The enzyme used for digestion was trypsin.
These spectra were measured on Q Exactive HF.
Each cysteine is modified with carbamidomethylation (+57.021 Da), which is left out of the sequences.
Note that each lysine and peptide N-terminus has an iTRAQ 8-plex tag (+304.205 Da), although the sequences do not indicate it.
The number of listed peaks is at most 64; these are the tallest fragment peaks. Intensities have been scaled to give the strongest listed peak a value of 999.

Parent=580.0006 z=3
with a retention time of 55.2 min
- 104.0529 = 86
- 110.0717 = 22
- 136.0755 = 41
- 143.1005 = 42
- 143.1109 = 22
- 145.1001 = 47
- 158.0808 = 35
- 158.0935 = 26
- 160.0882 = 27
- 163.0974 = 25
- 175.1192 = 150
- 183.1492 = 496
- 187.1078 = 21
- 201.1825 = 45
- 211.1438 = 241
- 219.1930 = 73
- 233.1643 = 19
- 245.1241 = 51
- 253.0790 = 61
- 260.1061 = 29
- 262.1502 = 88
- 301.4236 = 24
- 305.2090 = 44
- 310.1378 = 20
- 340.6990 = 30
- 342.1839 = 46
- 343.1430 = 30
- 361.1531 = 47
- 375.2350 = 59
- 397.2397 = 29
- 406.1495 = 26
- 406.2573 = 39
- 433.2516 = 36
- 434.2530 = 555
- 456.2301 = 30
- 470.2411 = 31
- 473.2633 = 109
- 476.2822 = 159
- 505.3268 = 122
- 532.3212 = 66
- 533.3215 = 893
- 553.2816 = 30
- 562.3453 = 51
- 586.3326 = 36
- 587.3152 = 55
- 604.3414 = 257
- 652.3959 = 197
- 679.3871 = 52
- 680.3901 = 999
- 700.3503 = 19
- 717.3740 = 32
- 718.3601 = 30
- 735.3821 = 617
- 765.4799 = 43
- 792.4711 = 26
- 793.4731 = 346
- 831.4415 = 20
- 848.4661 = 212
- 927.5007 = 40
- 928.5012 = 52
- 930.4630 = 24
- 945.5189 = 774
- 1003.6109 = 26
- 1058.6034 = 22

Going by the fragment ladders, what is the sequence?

With m/z 580.0006 and charge 3+, the precursor has a neutral mass of 1736.980 Da.

y ladder, read from the C-terminal end, beginning with water plus a proton (19.018):
y1 175.1192: +156.1014 = R
y2 262.1502: +87.0310 = S
y3 375.2350: +113.0848 = L/I
y4 476.2822: +101.0472 = T
y5 604.3414: +128.0592 = Q
y6 735.3821: +131.0407 = M
y7 848.4661: +113.0840 = L/I
y8 945.5189: +97.0528 = P
y9 1058.6034: +113.0845 = L/I
What is left from the last y ion to MH+: 679.38 = a stretch of undetermined residues

The b series is read from the N-terminus and starts from a proton (1.007):
b1 434.2530: +433.2457 = E with the terminal +304.21
b2 533.3215: +99.0685 = V
b3 680.3901: +147.0686 = F
b4 793.4731: +113.0830 = L/I
b6 1003.6109: +210.1378 = maybe L/I + P; order not shown

Peptide matched to the spectrum: EVFLPIMQTISR, computed mass 1736.980 Da. Caveat: nothing in these steps tells L from I.

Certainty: almost certain
Assignments: 104.0529 (immonium M) | 158.0935 (y1-NH3) | 175.1192 (y1) | 183.1492 (int LP-CO) | 211.1438 (int LP) | 245.1241 (y2-NH3) | 260.1061 (int MQ) | 262.1502 (y2) | 342.1839 (int PIM) | 343.1430 (int MQT-H2O) | 361.1531 (int MQT) | 375.2350 (y3) | 406.2573 (a1) | 434.2530 (b1) | 470.2411 (int PIMQ) | 473.2633 (y8^2) | 476.2822 (y4) | 505.3268 (a2) | 533.3215 (b2) | 586.3326 (y5-H2O) | 587.3152 (y5-NH3) | 604.3414 (y5) | 652.3959 (a3) | 680.3901 (b3) | 717.3740 (y6-H2O) | 718.3601 (y6-NH3) | 735.3821 (y6) | 765.4799 (a4) | 793.4731 (b4) | 831.4415 (y7-NH3) | 848.4661 (y7) | 927.5007 (y8-H2O) | 945.5189 (y8) | 1003.6109 (b6) | 1058.6034 (y9)